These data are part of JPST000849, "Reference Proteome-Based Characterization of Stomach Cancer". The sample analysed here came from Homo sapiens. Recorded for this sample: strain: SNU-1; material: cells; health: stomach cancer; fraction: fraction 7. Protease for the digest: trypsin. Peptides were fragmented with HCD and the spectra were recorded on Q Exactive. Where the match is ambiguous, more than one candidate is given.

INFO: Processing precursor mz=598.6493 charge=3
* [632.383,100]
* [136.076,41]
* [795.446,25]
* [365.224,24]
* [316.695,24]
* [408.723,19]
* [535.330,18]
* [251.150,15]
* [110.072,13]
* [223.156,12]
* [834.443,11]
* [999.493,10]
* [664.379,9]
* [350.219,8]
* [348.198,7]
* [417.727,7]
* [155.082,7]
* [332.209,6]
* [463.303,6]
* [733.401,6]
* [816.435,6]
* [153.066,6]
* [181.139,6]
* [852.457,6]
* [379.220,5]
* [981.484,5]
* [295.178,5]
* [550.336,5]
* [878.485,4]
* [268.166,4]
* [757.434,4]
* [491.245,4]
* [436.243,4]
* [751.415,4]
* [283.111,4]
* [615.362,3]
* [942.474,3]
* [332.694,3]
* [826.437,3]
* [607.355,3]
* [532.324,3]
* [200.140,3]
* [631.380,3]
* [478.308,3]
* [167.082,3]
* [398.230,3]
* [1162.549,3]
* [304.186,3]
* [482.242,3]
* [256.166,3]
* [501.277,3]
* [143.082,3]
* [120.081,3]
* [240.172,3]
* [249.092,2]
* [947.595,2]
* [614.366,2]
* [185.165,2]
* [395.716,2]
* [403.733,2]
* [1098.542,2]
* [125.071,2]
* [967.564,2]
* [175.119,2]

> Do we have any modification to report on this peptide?
Yes, it has oxidation on M10 and a heavy SILAC label on R17.

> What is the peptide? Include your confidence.
1. HIVLSGGSTM(ox)YPGLPSR(+6), probability 99%

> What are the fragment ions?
{"y6": 632.383, "imm Y": 136.076, "y7": 795.446, "y3": 365.224, "y6^2+": 316.695, "y5": 535.330, "b2": 251.150, "imm H": 110.072, "a2": 223.156, "b9-H2O": 834.443, "b10": 999.493, "b7": 664.379, "b3": 350.219, "y3-NH3": 348.198, "b9-H2O^2+": 417.727, "int PG": 155.082, "b3-H2O": 332.209, "b4": 463.303, "b8-H2O": 733.401, "y1": 181.139, "b9": 852.457, "b10-H2O": 981.484, "b6-H2O^2+": 295.178, "b5": 550.336, "y8-CH4SO": 878.485, "int PGL": 268.166, "b10-H2O^2+": 491.245, "b8": 751.415, "y6-NH3": 615.362, "y8": 942.474, "b7^2+": 332.694, "b6": 607.355, "b5-H2O": 532.324, "y4": 478.308, "y7^2+": 398.230, "b11": 1162.549, "y14^3+": 482.242, "int TM(ox)": 249.092, "y6-H2O": 614.366}